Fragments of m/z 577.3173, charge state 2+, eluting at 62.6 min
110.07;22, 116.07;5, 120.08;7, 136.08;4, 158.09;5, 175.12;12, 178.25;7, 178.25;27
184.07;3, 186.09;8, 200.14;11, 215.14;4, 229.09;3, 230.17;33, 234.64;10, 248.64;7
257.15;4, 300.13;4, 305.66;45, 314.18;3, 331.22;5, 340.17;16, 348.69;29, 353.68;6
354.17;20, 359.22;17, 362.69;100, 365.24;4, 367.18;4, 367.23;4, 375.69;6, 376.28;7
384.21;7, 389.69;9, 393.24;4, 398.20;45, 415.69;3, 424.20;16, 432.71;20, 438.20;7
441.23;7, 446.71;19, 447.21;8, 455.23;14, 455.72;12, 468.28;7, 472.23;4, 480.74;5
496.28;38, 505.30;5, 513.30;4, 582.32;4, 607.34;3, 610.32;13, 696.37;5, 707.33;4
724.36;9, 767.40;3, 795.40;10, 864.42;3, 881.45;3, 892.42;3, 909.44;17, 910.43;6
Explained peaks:
110.07 → imm H
158.09 → internal-NA-CO
186.09 → internal-NA
229.09 → internal-NN
230.17 → intact tag
300.13 → internal-NNA
331.22 → a1+
353.68 → b4-H2O++
354.17 → b4-NH3++
359.22 → b1+
362.69 → b4++
389.69 → b5-NH3++
398.20 → b5++
446.71 → b6-NH3++
455.23 → b6++
468.28 → a2+
496.28 → b2+
582.32 → a3+
610.32 → b3+
696.37 → a4+
707.33 → b4-NH3+
724.36 → b4+
767.40 → a5+
795.40 → b5+
881.45 → a6+
892.42 → b6-NH3+
909.44 → b6+
Possible sequences:
- [TMT6plex]-EHNNANIL | 90%
Precursor error: +9.5 ppm
Matched intensity: 56%
Bond coverage: 6 of 7
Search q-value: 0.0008
From protein: Sugar-phosphate isomerase, RpiB/LacA/LacB family (Dhaf_4828, B8FZ71)
Residues: 97-104
Protein's organism: Desulfitobacterium hafniense

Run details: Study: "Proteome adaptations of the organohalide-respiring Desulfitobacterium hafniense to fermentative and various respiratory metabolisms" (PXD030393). The analysed material came from Desulfitobacterium hafniense DCB-2. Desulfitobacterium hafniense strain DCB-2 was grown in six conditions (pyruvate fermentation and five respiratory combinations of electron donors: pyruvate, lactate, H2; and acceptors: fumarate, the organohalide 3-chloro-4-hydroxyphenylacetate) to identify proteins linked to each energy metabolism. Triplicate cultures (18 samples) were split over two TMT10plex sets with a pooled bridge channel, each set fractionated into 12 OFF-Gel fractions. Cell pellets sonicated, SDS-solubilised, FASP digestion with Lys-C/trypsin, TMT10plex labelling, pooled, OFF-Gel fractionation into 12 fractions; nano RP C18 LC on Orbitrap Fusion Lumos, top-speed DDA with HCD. Sample conditions: strain: DCB-2; material: cells; extract: OFF-Gel peptide fraction; fraction: 04. Proteins were subjected to digestion with trypsin. Fragmentation by HCD; spectra measured on Orbitrap Fusion Lumos.